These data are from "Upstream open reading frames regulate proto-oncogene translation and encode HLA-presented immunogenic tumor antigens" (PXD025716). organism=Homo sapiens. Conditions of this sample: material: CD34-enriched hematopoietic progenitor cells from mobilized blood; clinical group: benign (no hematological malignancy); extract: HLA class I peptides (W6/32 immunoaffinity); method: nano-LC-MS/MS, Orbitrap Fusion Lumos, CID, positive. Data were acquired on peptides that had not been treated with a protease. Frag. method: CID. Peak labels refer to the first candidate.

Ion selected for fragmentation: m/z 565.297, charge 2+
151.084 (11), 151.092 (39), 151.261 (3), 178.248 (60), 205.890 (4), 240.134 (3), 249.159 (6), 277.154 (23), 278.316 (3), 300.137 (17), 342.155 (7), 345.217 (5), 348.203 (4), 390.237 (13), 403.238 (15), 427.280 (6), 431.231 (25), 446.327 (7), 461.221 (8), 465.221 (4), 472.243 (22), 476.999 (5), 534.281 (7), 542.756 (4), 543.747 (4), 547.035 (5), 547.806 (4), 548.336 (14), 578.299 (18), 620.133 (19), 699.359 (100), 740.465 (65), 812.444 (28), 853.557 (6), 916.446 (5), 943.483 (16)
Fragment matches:
ion	m/z
b3-H2O	300.137
y2	342.155
internal-PLH	348.203
a4	403.238
b4	431.231
y7²⁺	472.243
y4-H2O	534.281
b5	578.299
y5	699.359
y6	812.444
y7	943.483
Proposed peptide: VSMIFPLHW
Estimated confidence: 99%
Chemical formula: C56H80N12O11S
Calculated monoisotopic mass: 1128.5790 Da
Share of listed intensity explained: 44%
Bonds covered: 5 of 8
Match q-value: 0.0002
Source protein: DENN domain-containing protein 4B (DENND4B, O75064)
Position in protein: 441-449
Measured neutral mass: 1128.579 Da